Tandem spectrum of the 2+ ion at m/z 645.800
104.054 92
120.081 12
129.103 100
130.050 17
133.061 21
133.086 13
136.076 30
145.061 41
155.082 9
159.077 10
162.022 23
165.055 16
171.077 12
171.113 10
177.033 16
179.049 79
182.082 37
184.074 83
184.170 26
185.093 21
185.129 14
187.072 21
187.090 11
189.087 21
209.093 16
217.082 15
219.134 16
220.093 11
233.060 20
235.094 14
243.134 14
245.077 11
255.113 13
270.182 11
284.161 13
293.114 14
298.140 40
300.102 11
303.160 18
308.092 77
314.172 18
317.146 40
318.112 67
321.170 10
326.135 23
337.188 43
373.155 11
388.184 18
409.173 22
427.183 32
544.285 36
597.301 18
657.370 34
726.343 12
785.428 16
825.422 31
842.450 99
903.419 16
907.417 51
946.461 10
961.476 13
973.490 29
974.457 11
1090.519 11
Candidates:
1. ADMMGQLRAPSN (0.99)
Modified residues: none | Explained intensity: 33% | Cleavages seen: 10 of 11 | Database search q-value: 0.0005 | Observed mass: 1289.585 Da | Stretches of unproven order: A1-D2
Annotation: 133.061 -> y1; 220.093 -> y2; 317.146 -> y3; 388.184 -> y4; 544.285 -> y5; 657.370 -> y6; 785.428 -> y7; 842.450 -> y8; 973.490 -> y9; 187.072 -> b2; 318.112 -> b3; 903.419 -> b8; 974.457 -> b9; 825.422 -> y8-NH3; 300.102 -> b3-H2O; 159.077 -> a2; 946.461 -> a9; 104.054 -> imm M

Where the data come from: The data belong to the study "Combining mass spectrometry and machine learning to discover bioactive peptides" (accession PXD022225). Taxon: Mus musculus. Sample conditions: material: liver; strain: C57BL/KS; genotype: Lepr db/+; health: lean control; time: age 15 weeks. Protease digestion: not performed. These are HCD spectra.